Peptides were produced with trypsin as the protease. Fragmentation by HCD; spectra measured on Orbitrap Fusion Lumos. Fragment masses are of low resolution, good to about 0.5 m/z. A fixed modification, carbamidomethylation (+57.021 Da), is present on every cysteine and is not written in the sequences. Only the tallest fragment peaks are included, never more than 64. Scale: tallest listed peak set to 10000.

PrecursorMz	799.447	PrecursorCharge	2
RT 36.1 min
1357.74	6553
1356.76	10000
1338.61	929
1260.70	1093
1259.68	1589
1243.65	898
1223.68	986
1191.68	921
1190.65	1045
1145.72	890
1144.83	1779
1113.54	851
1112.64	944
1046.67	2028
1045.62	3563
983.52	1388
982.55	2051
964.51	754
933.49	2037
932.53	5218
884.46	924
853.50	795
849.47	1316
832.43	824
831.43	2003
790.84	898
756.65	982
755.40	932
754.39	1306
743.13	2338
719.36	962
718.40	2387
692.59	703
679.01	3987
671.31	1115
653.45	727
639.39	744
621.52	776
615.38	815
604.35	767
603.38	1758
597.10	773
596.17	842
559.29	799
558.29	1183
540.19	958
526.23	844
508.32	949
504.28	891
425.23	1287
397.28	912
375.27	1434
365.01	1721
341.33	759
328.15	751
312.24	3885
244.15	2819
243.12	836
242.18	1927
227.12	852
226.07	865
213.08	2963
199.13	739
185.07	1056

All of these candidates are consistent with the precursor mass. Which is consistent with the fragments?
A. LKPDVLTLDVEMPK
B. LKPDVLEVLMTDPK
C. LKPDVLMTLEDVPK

A.

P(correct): 0.99
What each peak is: [(242.18, "b(2)"), (244.15, "y(2)"), (375.27, "y(3)"), (504.28, "y(4)"), (603.38, "y(5)"), (604.35, "y(5) isotope"), (621.52, "y(11)-H2O++"), (679.01, "y(12)++"), (718.40, "y(6)"), (719.36, "y(6) isotope"), (743.13, "y(13)++"), (831.43, "y(7)"), (832.43, "y(7) isotope"), (932.53, "y(8)"), (933.49, "y(8) isotope"), (1045.62, "y(9)"), (1046.67, "y(9) isotope"), (1223.68, "b(11)"), (1259.68, "y(11)"), (1260.70, "y(11) isotope"), (1356.76, "y(12)"), (1357.74, "y(12) isotope")]